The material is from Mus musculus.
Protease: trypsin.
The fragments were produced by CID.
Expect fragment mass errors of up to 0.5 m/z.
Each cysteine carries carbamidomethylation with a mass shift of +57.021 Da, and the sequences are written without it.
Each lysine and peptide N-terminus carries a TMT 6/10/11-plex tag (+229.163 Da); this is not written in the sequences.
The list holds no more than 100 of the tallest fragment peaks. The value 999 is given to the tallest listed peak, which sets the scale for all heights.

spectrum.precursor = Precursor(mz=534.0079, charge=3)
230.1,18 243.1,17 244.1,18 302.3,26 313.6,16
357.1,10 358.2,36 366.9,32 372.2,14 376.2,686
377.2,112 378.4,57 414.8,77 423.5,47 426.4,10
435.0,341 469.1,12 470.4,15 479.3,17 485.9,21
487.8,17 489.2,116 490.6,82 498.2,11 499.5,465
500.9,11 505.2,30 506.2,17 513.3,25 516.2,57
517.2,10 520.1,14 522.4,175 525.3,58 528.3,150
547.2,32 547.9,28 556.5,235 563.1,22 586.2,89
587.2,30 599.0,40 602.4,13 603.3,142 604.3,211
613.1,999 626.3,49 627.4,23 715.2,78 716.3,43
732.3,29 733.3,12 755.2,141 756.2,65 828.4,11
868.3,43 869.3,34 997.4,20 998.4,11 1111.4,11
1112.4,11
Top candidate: VLAIELENLK
Match probability: 99%
PTMs: only the fixed ones
Molecular formula: C68[13C]8H132N14[15N]2O20
Monoisotopic mass: 1599.0013 Da
Precursor error: +0.4 ppm
Share of listed intensity explained: 75%
Bonds covered: 7 of 9
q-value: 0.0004
Annotated peaks:
302.3,y3++
358.2,y1-H2O+
376.2,y1+
377.2,y1+ isotope
435.0,b6++
489.2,y2+
490.6,b7-H2O++ or b7-NH3++
499.5,b7++
513.3,b3+
547.2,b8-H2O++
556.5,b8++
586.2,y3-NH3+
587.2,y3-NH3+ isotope
603.3,y3+
604.3,b9-H2O++ or b9-NH3++
613.1,b9++
626.3,b4+
627.4,b4+ isotope
732.3,y4+
733.3,y4+ isotope
755.2,b5+
756.2,b5+ isotope